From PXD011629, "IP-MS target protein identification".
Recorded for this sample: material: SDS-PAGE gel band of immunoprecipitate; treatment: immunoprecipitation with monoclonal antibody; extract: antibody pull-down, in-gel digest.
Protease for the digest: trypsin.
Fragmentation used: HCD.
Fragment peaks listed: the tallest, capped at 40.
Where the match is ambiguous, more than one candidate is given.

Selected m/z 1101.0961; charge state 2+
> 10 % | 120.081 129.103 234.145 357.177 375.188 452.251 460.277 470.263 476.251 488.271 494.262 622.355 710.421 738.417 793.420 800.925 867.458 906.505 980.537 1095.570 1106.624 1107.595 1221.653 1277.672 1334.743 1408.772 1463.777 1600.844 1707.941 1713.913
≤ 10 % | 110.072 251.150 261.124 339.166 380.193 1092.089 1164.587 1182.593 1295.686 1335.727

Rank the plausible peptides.
LSSSIIHEIDSILGNKPYSK
Match probability: 0.99

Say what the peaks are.
y2 +SK = 234.145, y4 +PY = 494.262, y5 +K = 622.355, y7 +GN = 793.420, y8 +L = 906.505, y10 +SI = 1106.624, y11 +D = 1221.653, y12 +I = 1334.743, y13 +E = 1463.777, y14 +H = 1600.844, y14(2+) = 800.925, y15 +I = 1713.913, b4 = 375.188, b5 +I = 488.271, b7 +IH = 738.417, b8 +E = 867.458, b9 +I = 980.537, b10 +D = 1095.570, b11 +S = 1182.593, b12 +I = 1295.686, b13 +L = 1408.772, b16 +GNK = 1707.941, y1-H2O = 129.103, y4-H2O = 476.251, b4-H2O = 357.177, b5-H2O = 470.263, b11-H2O = 1164.587, b12-H2O = 1277.672, a5 = 460.277, a7 = 710.421, precursor-H2O(2+) = 1092.089, int(IH) = 251.150, int(PY) = 261.124, int(IHE) = 380.193, immonium H = 110.072

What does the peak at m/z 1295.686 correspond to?
That peak, m/z 1295.686, is b12: the first 12 residues (LSSSIIHEIDSI), charge 1+.